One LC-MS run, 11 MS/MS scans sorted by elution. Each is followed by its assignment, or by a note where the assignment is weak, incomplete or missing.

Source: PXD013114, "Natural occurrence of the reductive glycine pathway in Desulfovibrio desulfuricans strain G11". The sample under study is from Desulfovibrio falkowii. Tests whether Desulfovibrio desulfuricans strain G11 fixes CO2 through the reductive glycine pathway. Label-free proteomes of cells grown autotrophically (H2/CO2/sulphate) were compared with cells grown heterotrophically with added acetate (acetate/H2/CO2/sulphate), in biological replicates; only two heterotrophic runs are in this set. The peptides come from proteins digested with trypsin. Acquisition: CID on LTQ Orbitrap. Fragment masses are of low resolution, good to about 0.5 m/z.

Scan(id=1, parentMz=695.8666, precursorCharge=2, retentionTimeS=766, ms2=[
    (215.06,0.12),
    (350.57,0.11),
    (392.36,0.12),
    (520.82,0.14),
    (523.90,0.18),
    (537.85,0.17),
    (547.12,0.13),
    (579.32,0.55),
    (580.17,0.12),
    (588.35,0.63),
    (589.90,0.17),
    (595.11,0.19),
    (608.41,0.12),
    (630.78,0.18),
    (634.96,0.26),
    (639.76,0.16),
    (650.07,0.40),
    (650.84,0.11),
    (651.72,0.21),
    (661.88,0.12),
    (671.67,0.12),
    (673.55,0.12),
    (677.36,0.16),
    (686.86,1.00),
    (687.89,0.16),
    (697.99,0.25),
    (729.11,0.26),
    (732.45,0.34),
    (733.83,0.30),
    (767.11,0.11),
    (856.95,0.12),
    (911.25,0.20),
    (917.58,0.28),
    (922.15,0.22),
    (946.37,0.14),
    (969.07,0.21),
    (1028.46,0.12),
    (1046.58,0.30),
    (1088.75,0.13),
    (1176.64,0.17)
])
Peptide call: TLEEGQTVEGKAK selected as M+1, 0.65
Ion assignments: parent-H2O++ = 686.86, y11++ = 588.35, y11-H2O++ = 579.32, y7 = 732.45, y10 = 1046.58, y9 = 917.58, y10++ = 523.90, b2 = 215.06

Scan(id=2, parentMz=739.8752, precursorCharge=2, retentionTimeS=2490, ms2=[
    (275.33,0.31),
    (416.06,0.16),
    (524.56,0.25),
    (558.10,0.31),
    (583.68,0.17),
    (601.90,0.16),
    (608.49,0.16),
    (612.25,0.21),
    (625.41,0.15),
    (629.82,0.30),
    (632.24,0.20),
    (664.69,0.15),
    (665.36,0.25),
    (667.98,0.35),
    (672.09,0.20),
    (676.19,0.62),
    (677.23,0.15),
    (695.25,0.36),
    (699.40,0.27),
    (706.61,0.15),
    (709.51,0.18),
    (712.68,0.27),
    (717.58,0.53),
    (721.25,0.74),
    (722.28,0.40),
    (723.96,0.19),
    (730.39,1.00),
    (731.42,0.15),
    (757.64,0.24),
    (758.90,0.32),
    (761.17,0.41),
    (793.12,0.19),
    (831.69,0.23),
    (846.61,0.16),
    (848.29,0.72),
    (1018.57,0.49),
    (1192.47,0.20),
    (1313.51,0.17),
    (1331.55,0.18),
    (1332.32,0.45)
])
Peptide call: ITASSGLSEEDIQK selected as M+1, 0.99
Elemental formula: C61H104N16O26
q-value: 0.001
Protein: Chaperone protein DnaK (dnaK, A0ABQ0E4B6)
Protein positions: 495-508
Protein's organism: Desulfovibrio falkowii
Ion assignments: parent-H2O++ = 730.39, y7 = 848.29, y9 = 1018.57, y6 = 761.17, y2 = 275.33, b8-H2O = 699.40, b7-H2O = 612.25, y5 = 632.24, y11 = 1192.47, b13 = 1331.55, b13-H2O = 1313.51

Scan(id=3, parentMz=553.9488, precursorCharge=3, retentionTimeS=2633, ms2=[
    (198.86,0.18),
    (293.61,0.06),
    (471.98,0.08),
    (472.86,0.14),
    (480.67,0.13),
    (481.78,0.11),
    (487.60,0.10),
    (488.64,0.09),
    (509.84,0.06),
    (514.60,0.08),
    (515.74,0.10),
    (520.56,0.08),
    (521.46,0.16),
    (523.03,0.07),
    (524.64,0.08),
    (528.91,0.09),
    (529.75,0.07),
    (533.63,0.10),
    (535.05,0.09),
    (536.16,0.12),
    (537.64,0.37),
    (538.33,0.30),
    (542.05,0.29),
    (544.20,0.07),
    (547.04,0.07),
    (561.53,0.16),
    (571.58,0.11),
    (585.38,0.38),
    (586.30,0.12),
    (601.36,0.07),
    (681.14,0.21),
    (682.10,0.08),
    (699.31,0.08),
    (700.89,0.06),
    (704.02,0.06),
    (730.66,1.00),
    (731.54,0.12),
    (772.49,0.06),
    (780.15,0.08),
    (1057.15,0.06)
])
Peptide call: GTHQNPPDLNPNNLK selected as M+1, 0.90
Elemental formula: C70H111N23O24
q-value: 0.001
Protein: Formate dehydrogenase 2 subunit beta (Cytochrome c-553) (Defa_21280, A0ABQ0EA46)
Protein positions: 37-51
Protein's organism: Desulfovibrio falkowii
Ion assignments: y5 = 585.38, b10++ = 537.64, b5 = 538.33, y10++ = 561.53, b9++ = 480.67, b10-H2O++ or y14-H2O+++ = 528.91, y14+++ = 535.05, b9-H2O++ = 471.98, y6 = 699.31

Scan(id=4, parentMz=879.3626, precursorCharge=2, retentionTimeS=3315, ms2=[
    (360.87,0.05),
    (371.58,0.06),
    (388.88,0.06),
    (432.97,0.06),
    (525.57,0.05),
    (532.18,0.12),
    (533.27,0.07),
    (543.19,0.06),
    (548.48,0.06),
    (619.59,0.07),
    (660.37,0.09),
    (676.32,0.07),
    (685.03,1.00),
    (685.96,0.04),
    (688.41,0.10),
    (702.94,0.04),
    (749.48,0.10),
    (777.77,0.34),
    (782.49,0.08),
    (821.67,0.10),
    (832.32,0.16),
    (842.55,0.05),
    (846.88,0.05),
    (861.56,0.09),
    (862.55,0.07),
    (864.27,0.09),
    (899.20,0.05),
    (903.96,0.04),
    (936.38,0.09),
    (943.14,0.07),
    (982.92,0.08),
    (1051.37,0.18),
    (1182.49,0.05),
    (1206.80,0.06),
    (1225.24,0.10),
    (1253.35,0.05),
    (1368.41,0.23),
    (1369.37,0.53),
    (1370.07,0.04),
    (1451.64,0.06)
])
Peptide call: TTGEPGYDDGMTPEMR selected as M+1, 0.99
Elemental formula: C71H109N19O29S2
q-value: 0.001
Protein: Peptidoglycan-associated lipoprotein (pal, A0ABQ0E8Z8)
Protein positions: 24-39
Protein's organism: Desulfovibrio falkowii
Ion assignments: y12++ = 685.03, y14++ = 777.77, y12 = 1368.41, y9 = 1051.37, y4 = 532.18, y13++ = 749.48, b12 = 1225.24, b7-H2O = 688.41, y8 or b9 = 936.38, b6 = 543.19, b14 = 1451.64, y11-H2O = 1253.35

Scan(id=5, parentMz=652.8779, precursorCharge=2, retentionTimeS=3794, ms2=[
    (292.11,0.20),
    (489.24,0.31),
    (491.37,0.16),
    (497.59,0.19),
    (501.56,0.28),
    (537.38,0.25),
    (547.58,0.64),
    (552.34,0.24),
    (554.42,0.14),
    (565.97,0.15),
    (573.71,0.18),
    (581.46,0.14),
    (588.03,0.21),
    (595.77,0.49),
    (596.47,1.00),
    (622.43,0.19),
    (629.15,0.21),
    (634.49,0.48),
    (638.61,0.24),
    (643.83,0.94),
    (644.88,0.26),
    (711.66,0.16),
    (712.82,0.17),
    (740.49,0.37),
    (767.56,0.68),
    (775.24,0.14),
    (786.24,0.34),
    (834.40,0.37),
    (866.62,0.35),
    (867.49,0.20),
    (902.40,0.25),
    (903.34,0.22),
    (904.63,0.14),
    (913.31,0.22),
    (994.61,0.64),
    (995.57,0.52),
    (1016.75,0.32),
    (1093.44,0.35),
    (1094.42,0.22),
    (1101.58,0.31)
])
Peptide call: LPVQVEHVNLR selected as M+1, 0.99
Elemental formula: C58H98N18O16
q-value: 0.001
Protein: Hydrogenase iron-sulfur subunit (Defa_00590, A0ABQ0E4F5)
Protein positions: 79-89
Protein's organism: Desulfovibrio falkowii
Ion assignments: parent-H2O++ = 643.83, y6 = 767.56, y9++ = 547.58, y8 = 994.61, y9 = 1093.44, y7 = 866.62, b9 = 1016.75, y4 = 501.56, b8 = 902.40, b5 = 537.38, y5 = 638.61, y9 M+1 = 1094.42, y7 M+1 = 867.49

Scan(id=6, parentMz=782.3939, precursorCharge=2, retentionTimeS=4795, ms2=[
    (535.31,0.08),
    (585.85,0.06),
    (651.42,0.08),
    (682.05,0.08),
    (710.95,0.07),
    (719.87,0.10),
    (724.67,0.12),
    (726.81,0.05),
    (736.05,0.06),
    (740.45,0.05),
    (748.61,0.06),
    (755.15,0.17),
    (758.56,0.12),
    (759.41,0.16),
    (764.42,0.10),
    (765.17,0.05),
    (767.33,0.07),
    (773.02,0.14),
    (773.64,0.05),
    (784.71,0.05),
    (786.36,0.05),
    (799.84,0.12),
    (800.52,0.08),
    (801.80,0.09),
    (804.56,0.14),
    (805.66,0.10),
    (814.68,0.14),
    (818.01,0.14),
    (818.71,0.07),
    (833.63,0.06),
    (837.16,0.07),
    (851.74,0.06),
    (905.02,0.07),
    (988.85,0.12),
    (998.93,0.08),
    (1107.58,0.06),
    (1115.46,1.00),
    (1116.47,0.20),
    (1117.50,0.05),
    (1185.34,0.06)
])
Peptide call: MMGKPVDGLVAGMEK selected as M+1, 0.45
Ion assignments: y11 = 1115.46, y11 M+1 = 1116.47, b7 = 759.41, parent-H2O++ = 773.02, y8 = 804.56, y5 = 535.31, y8-H2O = 786.36

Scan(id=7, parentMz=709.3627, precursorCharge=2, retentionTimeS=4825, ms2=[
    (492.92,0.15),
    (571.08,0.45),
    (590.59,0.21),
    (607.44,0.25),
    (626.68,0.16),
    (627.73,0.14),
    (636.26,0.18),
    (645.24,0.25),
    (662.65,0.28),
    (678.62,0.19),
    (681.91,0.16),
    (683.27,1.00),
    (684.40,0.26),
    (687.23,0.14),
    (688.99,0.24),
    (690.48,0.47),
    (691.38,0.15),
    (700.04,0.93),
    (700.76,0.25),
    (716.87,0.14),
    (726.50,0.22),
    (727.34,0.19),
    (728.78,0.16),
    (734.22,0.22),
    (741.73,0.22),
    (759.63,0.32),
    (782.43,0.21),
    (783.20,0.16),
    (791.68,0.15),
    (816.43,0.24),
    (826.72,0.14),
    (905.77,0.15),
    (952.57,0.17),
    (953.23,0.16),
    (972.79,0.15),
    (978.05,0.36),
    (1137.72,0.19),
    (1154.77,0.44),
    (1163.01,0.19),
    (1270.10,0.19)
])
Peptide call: VYTTGIVGFTGC[Propionamide]K selected as M+1, 0.60
Ion assignments: y6 = 683.27, parent-H2O++ = 700.04, y11 = 1154.77, y6 M+1 = 684.40, b7 = 734.22, y7 = 782.43, y9 = 952.57

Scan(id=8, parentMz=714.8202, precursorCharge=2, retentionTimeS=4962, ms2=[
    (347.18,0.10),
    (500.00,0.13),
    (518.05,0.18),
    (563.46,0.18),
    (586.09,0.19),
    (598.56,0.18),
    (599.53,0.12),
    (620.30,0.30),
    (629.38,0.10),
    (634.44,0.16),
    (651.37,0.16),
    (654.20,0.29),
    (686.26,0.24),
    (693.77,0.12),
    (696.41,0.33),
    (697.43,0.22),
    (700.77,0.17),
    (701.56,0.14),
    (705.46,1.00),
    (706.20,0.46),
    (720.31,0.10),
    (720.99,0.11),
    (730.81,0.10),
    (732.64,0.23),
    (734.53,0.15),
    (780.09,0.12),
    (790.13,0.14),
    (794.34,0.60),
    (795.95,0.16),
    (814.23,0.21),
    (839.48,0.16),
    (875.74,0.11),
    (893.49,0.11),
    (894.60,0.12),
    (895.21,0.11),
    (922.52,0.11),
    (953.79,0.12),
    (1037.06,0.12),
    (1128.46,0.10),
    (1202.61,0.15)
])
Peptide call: QGDSFVC[Propionamide]GPFSGR selected as M+1, 0.80
Ion assignments: parent-H2O++ = 705.46, y7 = 794.34, parent-NH3++ = 706.20, y6 = 620.30, y5 = 563.46, b6 = 634.44, y8 = 893.49

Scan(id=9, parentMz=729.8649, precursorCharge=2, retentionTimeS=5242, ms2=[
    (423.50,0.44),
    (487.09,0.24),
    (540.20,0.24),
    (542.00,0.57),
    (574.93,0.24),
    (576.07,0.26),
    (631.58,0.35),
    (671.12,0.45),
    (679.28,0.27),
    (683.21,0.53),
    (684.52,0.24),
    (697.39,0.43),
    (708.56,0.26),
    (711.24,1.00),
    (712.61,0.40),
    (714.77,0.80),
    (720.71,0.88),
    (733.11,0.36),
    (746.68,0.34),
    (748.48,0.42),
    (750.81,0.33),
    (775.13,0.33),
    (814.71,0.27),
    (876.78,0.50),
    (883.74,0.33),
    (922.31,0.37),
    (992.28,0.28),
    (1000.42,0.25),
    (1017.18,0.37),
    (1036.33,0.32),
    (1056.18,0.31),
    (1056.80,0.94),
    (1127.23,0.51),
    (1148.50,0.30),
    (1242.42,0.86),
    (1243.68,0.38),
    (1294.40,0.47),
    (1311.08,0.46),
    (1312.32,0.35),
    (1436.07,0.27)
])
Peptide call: TNDAC[Propionamide]QAFILYK selected as M+1, 0.99
Elemental formula: C65H100N16O20S
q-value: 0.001
Protein: Hydrogenase iron-sulfur subunit (Defa_00590, A0ABQ0E4F5)
Protein positions: 372-383
Protein's organism: Desulfovibrio falkowii
Ion assignments: y10 = 1242.42, y5 = 683.21, y9 = 1127.23, b8 = 922.31, b7 = 775.13, y8 = 1056.18, b10 = 1148.50, y11++ = 679.28, b5 = 576.07

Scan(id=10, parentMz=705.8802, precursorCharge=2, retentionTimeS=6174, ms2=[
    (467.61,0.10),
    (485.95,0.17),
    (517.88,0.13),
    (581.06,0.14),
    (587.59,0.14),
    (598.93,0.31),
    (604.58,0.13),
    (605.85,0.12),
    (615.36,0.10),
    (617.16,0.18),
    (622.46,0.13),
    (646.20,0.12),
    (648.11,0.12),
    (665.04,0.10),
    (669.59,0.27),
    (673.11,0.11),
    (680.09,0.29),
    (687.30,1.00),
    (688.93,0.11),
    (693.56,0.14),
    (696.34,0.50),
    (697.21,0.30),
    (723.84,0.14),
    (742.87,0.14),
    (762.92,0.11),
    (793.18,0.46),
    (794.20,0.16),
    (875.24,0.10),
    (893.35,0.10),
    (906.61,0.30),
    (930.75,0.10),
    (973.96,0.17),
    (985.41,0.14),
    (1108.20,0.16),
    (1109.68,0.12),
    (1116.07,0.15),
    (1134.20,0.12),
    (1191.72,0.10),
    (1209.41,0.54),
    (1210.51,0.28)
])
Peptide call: TVTTTLFEQIEK selected as M+1, 0.99
Elemental formula: C63H104N14O22
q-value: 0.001
Protein: GatB/YqeY domain-containing protein (Defa_13260, A0ABQ0E7U5)
Protein positions: 2-13
Protein's organism: Desulfovibrio falkowii
Ion assignments: y10 = 1209.41, parent-H2O++ = 696.34, y6 = 793.18, y10 M+1 = 1210.51, b6 = 617.16, y6 M+1 = 794.20, y5 = 646.20, b8 = 893.35, b8-H2O = 875.24

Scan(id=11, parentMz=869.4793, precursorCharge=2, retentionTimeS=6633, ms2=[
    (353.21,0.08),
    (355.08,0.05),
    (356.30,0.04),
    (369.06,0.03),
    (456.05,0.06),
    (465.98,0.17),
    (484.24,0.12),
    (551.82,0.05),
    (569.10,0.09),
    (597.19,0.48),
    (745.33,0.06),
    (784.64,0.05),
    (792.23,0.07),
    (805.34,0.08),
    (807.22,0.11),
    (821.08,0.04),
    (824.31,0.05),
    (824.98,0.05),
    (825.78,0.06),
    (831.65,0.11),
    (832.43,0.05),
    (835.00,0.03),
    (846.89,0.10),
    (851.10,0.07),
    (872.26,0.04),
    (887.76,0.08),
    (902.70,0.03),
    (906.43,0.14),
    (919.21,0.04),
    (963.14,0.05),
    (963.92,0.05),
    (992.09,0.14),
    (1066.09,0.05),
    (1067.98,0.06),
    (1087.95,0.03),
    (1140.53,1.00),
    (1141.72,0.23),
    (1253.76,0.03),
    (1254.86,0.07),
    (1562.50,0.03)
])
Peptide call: EGIALIPLVGPNTSAER selected as M+1, 0.65
Ion assignments: y11 = 1140.53, b6 = 597.19, y11 M+1 = 1141.72, b5-H2O or y9++ = 465.98, b9 = 906.43, b5 = 484.24, b8 = 807.22, a6 = 569.10, b4-H2O = 353.21, a5 = 456.05